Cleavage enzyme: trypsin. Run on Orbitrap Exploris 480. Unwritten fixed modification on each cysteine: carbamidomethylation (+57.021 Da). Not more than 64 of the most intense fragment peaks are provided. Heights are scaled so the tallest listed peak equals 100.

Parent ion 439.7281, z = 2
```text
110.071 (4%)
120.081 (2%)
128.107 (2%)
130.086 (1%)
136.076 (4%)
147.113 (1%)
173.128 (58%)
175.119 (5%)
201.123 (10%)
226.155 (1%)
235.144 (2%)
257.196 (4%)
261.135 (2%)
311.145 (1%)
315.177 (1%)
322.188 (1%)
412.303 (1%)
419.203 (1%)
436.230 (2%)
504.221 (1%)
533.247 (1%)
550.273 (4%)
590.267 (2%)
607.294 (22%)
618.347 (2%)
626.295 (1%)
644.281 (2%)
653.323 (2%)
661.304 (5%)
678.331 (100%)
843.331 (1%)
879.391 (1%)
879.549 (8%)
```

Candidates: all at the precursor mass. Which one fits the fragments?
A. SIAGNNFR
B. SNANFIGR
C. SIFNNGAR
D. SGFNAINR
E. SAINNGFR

A.

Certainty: firm, 99%
Matched peaks: y1 at 175.12, y2 at 322.19, y3 at 436.23, y4 at 550.27, y5 at 607.29, y6 at 678.33, b2 at 201.12, y3-NH3 at 419.20, y4-NH3 at 533.25, y5-NH3 at 590.27, y6-NH3 at 661.30, a2 at 173.13, imm F at 120.08